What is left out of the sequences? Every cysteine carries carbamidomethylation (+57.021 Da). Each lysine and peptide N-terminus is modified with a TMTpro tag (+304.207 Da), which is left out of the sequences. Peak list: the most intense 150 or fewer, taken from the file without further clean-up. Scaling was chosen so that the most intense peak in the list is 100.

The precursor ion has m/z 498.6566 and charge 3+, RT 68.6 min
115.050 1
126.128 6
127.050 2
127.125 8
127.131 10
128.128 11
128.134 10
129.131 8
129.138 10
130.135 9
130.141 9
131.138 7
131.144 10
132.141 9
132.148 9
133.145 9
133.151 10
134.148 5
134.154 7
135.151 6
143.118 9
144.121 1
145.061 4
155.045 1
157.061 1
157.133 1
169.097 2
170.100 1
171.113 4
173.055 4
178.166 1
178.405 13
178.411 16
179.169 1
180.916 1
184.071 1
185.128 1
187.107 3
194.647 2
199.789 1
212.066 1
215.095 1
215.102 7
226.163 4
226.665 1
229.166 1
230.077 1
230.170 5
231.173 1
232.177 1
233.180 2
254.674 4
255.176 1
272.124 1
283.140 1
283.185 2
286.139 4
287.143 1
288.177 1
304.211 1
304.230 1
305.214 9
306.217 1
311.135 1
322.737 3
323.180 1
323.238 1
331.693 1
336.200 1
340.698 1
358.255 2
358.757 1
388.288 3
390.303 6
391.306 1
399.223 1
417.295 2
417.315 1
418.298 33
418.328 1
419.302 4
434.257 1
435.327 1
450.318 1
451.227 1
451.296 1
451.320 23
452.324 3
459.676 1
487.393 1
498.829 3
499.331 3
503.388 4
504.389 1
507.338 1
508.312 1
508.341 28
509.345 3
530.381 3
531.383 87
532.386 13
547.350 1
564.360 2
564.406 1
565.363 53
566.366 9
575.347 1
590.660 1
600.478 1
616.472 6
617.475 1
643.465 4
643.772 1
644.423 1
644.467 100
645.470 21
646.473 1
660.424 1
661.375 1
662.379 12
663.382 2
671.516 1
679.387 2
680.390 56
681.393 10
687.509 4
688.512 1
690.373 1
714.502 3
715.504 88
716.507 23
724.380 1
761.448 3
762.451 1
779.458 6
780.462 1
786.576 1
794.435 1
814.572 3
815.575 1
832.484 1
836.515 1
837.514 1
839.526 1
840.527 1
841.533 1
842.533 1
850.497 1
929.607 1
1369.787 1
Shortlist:
#1 LLLAVDGGK [confident, 99%]
Mods: only the fixed ones | Calculated mass: 1492.9474 Da | Mass error: +0.4 ppm | Share of listed intensity explained: 89% | Cleavages seen: 8 of 8 | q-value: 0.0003 | From protein: Golgi to ER traffic protein 4 homolog (GET4, Q7L5D6) | Location: 243-251 | Protein's organism: Homo sapiens | Precursor neutral mass: 1492.948 Da | Stretches of unproven order: none
Fragment annotation: y1+ +K (451.320), y1++ (226.163), y2+ +G (508.341), y2++ (254.674), y3+ +G (565.363), y3++ (283.185), y4+ +D (680.390), y4++ (340.698), y5+ +V (779.458), y6+ +A (850.497), b1+ +L (418.298), b2+ +L (531.383), b3+ +L (644.467), b4+ +A (715.504), b5+ +V (814.572), b6+ +D (929.607), y3-H2O+ (547.350), y4-H2O+ (662.379), y4-H2O++ (331.693), y5-H2O+ (761.448), y6-H2O+ (832.484), a1+ (390.303), a2+ (503.388), a3+ (616.472), a4+ (687.509), a5+ (786.576), internal-GG (115.050), internal-AV-CO (143.118), internal-DG-CO (145.061), internal-LA-CO (157.133), internal-AV (171.113), internal-DG (173.055), internal-LA (185.128), internal-VD-CO (187.107), internal-VD (215.102), internal-DGG (230.077), internal-VDG (272.124), internal-AVD (286.139), internal-LAVD (399.223), whole tag (305.214), tag reporter (126.128), tag reporter (127.125), tag reporter (127.131), tag reporter (128.128), tag reporter (128.134), tag reporter (129.131), tag reporter (129.138), tag reporter (130.135), tag reporter (130.141), tag reporter (131.138), tag reporter (131.144), tag reporter (132.141), tag reporter (132.148), tag reporter (133.145), tag reporter (133.151), tag reporter (134.148), tag reporter (134.154), tag reporter (135.151), internal-AV-CO isotope (144.121), y1++ isotope (226.665), y2++ isotope (255.176), internal-AVD isotope (287.143), whole tag isotope (306.217), a1+ isotope (391.306), b1+ isotope (419.302), y1+ isotope (452.324), a2+ isotope (504.389), y2+ isotope (509.345), b2+ isotope (532.386), y3+ isotope (566.366), a3+ isotope (617.475), b3+ isotope (645.470), b3+ 2nd isotope (646.473), y4-H2O+ isotope (663.382), y4+ isotope (681.393), a4+ isotope (688.512), b4+ isotope (716.507), y5-H2O+ isotope (762.451), y5+ isotope (780.462), b5+ isotope (815.575)

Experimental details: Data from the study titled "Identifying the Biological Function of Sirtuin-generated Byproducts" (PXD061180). Sample origin: Homo sapiens. Experimental condition: strain: HCT116; material: cell lysate; extract: soluble fraction after 48-58 °C heat gradient; multiplexed treatments: water control, O-acetyl-ADP-ribose, ADP-ribose, nicotinamide, NAD, AMP (1 mM each). The sample was digested using trypsin. Instrument: Orbitrap Fusion Lumos, HCD.